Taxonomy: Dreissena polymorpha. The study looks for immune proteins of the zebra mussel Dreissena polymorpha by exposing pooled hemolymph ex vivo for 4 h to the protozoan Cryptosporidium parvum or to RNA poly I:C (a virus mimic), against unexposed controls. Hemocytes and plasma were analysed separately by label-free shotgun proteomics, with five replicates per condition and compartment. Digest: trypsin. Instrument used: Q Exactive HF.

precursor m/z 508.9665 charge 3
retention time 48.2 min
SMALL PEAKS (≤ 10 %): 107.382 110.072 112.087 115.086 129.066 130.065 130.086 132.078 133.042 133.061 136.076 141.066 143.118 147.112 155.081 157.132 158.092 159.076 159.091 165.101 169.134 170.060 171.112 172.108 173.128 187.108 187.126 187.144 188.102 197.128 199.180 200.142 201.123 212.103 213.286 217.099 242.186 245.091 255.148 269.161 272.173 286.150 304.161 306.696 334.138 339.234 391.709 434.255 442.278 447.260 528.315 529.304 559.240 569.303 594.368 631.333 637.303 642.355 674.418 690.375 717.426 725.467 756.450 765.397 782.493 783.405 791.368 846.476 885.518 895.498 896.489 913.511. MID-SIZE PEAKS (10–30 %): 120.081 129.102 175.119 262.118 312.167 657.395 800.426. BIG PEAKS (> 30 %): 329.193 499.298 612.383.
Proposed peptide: LKGTAGNTGLIGLPGR
P(correct): 98%
PTMs: none
Chemical formula: C66H117N21O20
Calculated monoisotopic mass: 1523.8784 Da
Precursor error: -0.5 ppm
Intensity explained: 59%
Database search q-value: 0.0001
Order taken from the database: L1-K2, G3-G6, P14-G15
Annotation: imm. R-NH3 = 112.087, int(AG) = 129.066, int(GT-H2O) = 141.066, int(GL-CO) = 143.118, int(PG) = 155.081, y(1)-NH3 = 158.092, int(GT) = 159.076, y(3)++ = 165.101, int(GL) = 171.112, y(1) = 175.119, b(2) = 242.186, y(6)++ = 306.696, y(3)-NH3 = 312.167, y(3) = 329.193, b(9)-H2O++ = 391.709, y(4) = 442.278, y(5) = 499.298, b(6) = 528.315, y(6) = 612.383, b(7) = 642.355, y(7) = 725.467, y(8) = 782.493, b(9)-NH3 = 783.405, b(9) = 800.426, a(10) = 885.518, b(10)-H2O = 895.498, b(10)-NH3 = 896.489, b(10) = 913.511